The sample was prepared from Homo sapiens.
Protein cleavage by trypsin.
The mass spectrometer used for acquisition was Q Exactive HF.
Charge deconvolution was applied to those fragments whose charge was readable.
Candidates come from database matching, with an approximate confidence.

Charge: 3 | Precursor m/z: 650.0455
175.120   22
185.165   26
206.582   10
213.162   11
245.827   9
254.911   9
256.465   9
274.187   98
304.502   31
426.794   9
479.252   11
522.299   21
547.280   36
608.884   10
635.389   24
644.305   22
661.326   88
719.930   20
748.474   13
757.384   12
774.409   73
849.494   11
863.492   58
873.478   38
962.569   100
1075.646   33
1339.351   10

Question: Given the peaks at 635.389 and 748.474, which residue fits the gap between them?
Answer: The residue matching the gap of 113.085 is leucine or isoleucine (L/I), residue mass 113.084.

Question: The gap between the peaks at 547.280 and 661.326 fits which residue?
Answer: A gap of 114.046 fits asparagine (N), residue mass 114.043.

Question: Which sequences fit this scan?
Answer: ISAIHILDVLVLNGTDVR (0.99)

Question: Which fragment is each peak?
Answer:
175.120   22 [y1]
185.165   26 [int(VL-CO)]
206.582   10 [n/a]
213.162   11 [int(VL)]
245.827   9 [n/a]
254.911   9 [n/a]
256.465   9 [n/a]
274.187   98 [y2]
304.502   31 [n/a]
426.794   9 [n/a]
479.252   11 [n/a]
522.299   21 [b5]
547.280   36 [y5]
608.884   10 [n/a]
635.389   24 [b6]
644.305   22 [y6-NH3]
661.326   88 [y6]
719.930   20 [n/a]
748.474   13 [b7]
757.384   12 [y7-NH3]
774.409   73 [y7]
849.494   11 [n/a]
863.492   58 [b8]
873.478   38 [y8]
962.569   100 [b9]
1075.646   33 [b10]
1339.351   10 [n/a]